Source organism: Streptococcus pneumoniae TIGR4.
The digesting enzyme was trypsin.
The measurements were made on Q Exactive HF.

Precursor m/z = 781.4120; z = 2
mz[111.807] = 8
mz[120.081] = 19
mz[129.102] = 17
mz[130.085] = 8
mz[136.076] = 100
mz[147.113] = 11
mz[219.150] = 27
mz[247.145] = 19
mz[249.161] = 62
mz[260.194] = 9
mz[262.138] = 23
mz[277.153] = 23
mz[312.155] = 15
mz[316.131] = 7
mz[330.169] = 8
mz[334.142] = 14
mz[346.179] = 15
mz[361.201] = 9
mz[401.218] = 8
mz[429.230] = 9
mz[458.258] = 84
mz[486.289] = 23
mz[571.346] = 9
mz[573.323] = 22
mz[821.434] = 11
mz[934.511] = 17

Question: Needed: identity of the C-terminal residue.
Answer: Residue: lysine (K).

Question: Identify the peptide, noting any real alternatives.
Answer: LYSTYLSYLPVDK
Chance of being right: 99%

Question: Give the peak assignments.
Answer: 129.102 y1-H2O, 130.085 y1-NH3, 136.076 Y immonium, 147.113 y1, 249.161 a2, 262.138 y2, 277.153 b2, 312.155 int(PVD), 346.179 b3-H2O, 361.201 y3, 458.258 y4, 571.346 y5, 821.434 y7, 934.511 y8

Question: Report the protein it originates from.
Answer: Capsular polysaccharide biosynthesis protein Cps4K (cps4K, A0A0H2UNG2), residues 266 to 278.

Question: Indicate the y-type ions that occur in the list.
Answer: y1, y2, y3, y4, y5, y7 and y8.

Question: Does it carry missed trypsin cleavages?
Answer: Missed sites: 0.